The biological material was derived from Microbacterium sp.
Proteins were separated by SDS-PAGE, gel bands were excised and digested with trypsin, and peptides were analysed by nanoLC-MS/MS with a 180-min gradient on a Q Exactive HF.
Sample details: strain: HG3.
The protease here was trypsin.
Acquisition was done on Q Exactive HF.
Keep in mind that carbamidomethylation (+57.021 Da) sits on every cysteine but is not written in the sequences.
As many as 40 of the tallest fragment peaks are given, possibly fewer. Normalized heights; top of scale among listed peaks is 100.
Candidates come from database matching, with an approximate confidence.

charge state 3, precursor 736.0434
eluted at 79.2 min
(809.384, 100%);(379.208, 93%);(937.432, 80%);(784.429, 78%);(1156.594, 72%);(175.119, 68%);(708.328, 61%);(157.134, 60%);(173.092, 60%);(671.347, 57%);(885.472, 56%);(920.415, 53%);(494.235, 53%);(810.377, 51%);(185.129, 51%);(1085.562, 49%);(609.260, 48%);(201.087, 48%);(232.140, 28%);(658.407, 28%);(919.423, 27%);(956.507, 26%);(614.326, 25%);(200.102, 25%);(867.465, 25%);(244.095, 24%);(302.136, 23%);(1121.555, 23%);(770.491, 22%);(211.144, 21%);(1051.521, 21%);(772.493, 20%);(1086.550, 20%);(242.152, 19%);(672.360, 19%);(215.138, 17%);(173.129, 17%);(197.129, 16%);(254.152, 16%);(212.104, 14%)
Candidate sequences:
  RAVESAGLTAEAIQTVDDFGR - near certain, 99%
Modified residues: none
Calculated mass: 2205.1026 Da
Bond coverage: 15 of 20
Precursor neutral mass: 2205.108 Da
Fragment ions:
157.134 → internal AI-28
173.092 → internal TA
175.119 → y1
185.129 → internal AI
197.129 → internal LT-18
201.087 → internal AE
215.138 → internal LT
232.140 → y2
242.152 → internal IQ
302.136 → internal TAE
379.208 → y3
494.235 → y4
609.260 → y5
614.326 → b6
671.347 → b7
708.328 → y6
784.429 → b8
809.384 → y7
867.465 → b9-18
885.472 → b9
919.423 → y8-18
920.415 → y8-17
937.432 → y8
956.507 → b10
1085.562 → b11
1121.555 → y10
1156.594 → b12